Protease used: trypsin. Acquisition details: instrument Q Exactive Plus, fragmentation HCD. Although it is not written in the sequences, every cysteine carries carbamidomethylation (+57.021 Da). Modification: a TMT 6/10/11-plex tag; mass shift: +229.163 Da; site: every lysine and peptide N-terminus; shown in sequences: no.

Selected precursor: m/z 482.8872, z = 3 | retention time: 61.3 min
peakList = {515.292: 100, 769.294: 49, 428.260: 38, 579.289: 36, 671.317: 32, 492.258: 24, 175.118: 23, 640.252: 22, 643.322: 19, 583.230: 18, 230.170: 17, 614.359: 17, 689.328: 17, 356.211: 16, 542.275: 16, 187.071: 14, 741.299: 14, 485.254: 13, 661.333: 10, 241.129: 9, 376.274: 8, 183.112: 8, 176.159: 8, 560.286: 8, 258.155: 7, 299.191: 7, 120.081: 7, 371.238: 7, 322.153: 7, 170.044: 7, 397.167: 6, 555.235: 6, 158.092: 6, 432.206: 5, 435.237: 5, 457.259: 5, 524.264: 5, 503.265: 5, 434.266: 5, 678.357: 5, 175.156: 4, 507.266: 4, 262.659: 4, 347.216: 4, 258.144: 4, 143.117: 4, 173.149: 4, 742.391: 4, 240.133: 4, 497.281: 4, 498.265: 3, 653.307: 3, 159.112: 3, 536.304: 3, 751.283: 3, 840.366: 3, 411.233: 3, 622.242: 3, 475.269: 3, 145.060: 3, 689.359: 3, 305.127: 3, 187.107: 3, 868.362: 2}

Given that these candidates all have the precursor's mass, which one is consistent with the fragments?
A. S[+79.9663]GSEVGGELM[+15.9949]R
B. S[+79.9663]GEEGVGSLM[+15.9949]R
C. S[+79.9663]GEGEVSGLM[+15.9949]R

C, S[+79.9663]GEGEVSGLM[+15.9949]R. A count of matched b and y ions gives 4 for A, 9 for B and 11 for C.

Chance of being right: 0.99
Peak labels:
y1: 175.118
y2: 322.153
y3: 435.237
y4: 492.258
y5: 579.289
y6: 678.357
b1: 397.167
b3: 583.230
b4: 640.252
b5: 769.294
b6: 868.362
y1-NH3: 158.092
y2-CH4SO: 258.155
y2-NH3: 305.127
y3-CH4SO: 371.238
y4-CH4SO: 428.260
y5-CH4SO: 515.292
y6-CH4SO: 614.359
y6-NH3: 661.333
b2-H3PO4: 356.211
b3-H3PO4: 485.254
b4-H3PO4: 542.275
b4-H2O: 622.242
b5-H3PO4: 671.317
b5-H2O: 751.283
a3: 555.235
a5: 741.299
a6: 840.366
internal SG: 145.060
internal VS-CO: 159.112
internal GE: 187.071
internal VS: 187.107
internal SGL-H2O: 240.133
internal SGL: 258.144
intact tag: 230.170